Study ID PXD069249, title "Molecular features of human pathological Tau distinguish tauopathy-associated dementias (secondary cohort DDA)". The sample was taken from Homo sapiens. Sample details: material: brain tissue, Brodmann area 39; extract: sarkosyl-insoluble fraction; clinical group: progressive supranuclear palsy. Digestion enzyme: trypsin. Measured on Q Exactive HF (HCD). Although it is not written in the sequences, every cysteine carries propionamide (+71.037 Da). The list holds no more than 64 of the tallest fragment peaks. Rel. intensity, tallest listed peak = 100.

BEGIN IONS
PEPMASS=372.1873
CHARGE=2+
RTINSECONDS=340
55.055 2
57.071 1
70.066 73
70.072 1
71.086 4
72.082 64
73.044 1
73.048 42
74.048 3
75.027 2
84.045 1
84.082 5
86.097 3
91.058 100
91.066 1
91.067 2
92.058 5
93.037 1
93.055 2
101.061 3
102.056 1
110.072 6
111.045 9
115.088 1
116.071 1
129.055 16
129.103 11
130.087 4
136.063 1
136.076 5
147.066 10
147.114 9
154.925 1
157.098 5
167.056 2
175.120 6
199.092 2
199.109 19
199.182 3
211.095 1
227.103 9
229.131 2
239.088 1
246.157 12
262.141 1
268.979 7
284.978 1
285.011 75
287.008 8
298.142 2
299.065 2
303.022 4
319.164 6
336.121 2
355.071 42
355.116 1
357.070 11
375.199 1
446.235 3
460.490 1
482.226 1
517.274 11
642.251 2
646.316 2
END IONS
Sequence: PEAAEAR
Assignment confidence: 80%
Lower-ranked matches: something unlisted [20%]
Observed mass: 742.360 Da
Peak labels: 70.07 is Imm-P | 84.05 is Imm-E-18 | 102.06 is Imm-E | 175.12 is y1 | 199.11 is a2 | 227.10 is b2 | 229.13 is y2-17 | 246.16 is y2 | 298.14 is b3 | 375.20 is y3 | 446.24 is y4 | 517.27 is y5 | 646.32 is y6